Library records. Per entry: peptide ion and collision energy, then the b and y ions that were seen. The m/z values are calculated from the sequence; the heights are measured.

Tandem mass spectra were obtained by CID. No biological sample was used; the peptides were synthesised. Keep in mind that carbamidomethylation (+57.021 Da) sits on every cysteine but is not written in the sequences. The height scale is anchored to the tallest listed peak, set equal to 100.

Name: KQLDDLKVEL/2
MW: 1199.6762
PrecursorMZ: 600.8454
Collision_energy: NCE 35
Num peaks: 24
257.161 5 b2+
261.145 7 y2+
300.653 1 b5++
301.200 1 y5++
357.195 9 b6++
358.713 1 y6++
360.213 10 y3+
370.245 8 b3+
416.227 1 y7++
421.243 3 b7++
470.777 37 b8++
485.272 24 b4+
488.308 17 y4+
535.298 100 b9++
536.798 8 y9++
601.392 1 y5+
713.383 27 b6+
716.419 17 y6+
831.446 15 y7+
841.478 46 b7+
940.546 37 b8+
944.530 28 y8+
1069.589 1 b9+
1072.589 25 y9+

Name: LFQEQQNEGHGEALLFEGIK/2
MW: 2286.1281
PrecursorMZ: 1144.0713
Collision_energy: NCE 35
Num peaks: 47
317.218 1 y3+
389.218 4 b3+
446.261 15 y4+
518.261 6 b4+
538.803 1 y10++
593.329 44 y5+
606.276 1 b10++
607.332 1 y11++
634.786 1 b11++
635.843 2 y12++
646.320 6 b5+
699.308 2 b12++
700.364 2 y13++
706.413 38 y6+
757.386 7 y14++
774.378 10 b6+
791.368 9 b14++
819.497 25 y7+
821.415 3 y15++
847.910 5 b15++
888.421 6 b7+
890.535 37 y8+
921.444 5 b16++
949.966 25 y17++
985.966 1 b17++
1013.995 25 y18++
1014.477 25 b18++
1017.464 13 b8+
1019.577 16 y9+
1071.019 5 b19++
1074.485 4 b9+
1076.599 100 y10+
1211.544 51 b10+
1213.658 39 y11+
1268.565 12 b11+
1270.679 75 y12+
1397.608 29 b12+
1399.722 31 y13+
1468.645 23 b13+
1513.765 42 y14+
1581.729 41 b14+
1641.823 13 y15+
1694.813 45 b15+
1769.882 5 y16+
1841.882 17 b16+
1898.924 4 y17+
1970.924 19 b17+

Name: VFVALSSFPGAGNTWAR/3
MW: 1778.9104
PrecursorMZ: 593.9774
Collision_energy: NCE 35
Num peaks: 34
175.119 1 y1+
246.156 2 y2+
247.144 30 b2+
267.145 1 y4++
324.167 1 y5++
346.213 25 b3+
388.196 1 y7++
416.707 2 y8++
417.250 22 b4+
432.235 5 y3+
465.233 29 y9++
530.334 98 b5+
533.283 6 y4+
538.767 17 y10++
582.283 85 y11++
617.366 100 b6+
625.799 18 y12++
647.326 4 y5+
682.341 12 y13++
704.347 22 y6+
704.398 22 b7+
717.860 11 y14++
767.394 27 y15++
775.385 11 y7+
832.406 7 y8+
851.466 14 b8+
929.459 4 y9+
948.519 1 b9+
1005.540 3 b10+
1076.527 1 y10+
1076.578 1 b11+
1133.599 1 b12+
1163.559 1 y11+
1247.642 1 b13+